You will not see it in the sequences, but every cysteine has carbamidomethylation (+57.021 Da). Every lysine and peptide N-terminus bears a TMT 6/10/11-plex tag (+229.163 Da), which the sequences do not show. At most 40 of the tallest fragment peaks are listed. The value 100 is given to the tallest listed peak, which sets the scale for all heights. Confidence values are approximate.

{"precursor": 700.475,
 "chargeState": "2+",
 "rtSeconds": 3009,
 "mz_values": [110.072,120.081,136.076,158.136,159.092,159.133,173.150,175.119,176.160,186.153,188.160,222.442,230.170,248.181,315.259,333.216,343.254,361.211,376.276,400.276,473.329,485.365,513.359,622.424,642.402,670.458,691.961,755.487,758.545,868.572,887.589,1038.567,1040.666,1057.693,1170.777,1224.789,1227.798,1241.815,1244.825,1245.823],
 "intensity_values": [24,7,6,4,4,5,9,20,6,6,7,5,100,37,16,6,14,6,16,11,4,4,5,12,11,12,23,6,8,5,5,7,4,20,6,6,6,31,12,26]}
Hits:
  IGIEIIKR (very high)
Elemental formula: C59[13C]8H120N14[15N]2O15 | Theoretical neutral mass: 1398.9328 Da | Explained intensity: 48% | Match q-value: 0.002 | Source protein: 60 kDa heat shock protein, mitochondrial (Hspd1, P63038) | Taxon: Mus musculus | Measured neutral mass: 1398.935 Da | Stretches of unproven order: none
Identified fragments: y1 at 175.119, y4 at 758.545, y5 at 887.589, y7 at 1057.693, b1 at 343.254, b2 at 400.276, b3 at 513.359, b4 at 642.402, b5 at 755.487, b6 at 868.572, y7-NH3 at 1040.666, a1 at 315.259, a3 at 485.365, precursor-NH3^2 at 691.961, whole tag at 230.170

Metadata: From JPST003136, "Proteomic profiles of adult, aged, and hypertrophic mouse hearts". Origin (species): Mus musculus. Recorded for this sample: strain: C57BL/6J; material: heart left ventricle. Cleavage enzyme: trypsin. Note that the data were acquired on Q Exactive with HCD fragmentation.